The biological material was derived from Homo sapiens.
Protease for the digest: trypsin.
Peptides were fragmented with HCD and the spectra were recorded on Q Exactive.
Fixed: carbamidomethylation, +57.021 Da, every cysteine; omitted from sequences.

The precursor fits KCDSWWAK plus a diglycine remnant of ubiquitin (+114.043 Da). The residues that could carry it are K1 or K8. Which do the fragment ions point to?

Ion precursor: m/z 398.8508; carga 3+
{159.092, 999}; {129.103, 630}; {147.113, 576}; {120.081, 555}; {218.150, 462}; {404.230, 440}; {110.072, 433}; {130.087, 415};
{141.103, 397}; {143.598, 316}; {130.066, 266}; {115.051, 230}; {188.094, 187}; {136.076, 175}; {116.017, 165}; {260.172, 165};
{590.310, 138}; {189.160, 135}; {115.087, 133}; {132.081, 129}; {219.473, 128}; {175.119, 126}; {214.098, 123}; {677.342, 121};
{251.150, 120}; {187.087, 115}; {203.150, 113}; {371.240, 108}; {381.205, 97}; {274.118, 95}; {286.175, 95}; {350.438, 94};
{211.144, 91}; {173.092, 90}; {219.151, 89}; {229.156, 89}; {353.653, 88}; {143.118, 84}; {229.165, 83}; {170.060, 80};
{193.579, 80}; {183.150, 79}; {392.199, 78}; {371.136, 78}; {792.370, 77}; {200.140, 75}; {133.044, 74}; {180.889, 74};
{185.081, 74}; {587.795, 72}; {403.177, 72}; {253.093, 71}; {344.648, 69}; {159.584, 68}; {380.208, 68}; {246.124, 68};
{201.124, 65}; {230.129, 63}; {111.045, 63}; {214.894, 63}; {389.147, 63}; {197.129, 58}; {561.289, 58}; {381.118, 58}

On the basis of y1 at 147.113, y2 at 218.150 and y3 at 404.230, the site that fits is K1, not K8. The modification resides on K1; written in full, K[GG]CDSWWAK.

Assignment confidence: 0.99
Fragment ions:
129.103 y1-H2O
130.087 y1-NH3
133.044 imm C(cam)
147.113 y1
159.092 imm W
193.579 b2-NH3^2+
200.140 y2-H2O
201.124 y2-NH3
218.150 y2
219.151 y2 isotope
371.136 DSW-H2O internal
389.147 DSW internal
403.177 b2
404.230 y3
590.310 y4
677.342 y5
792.370 y6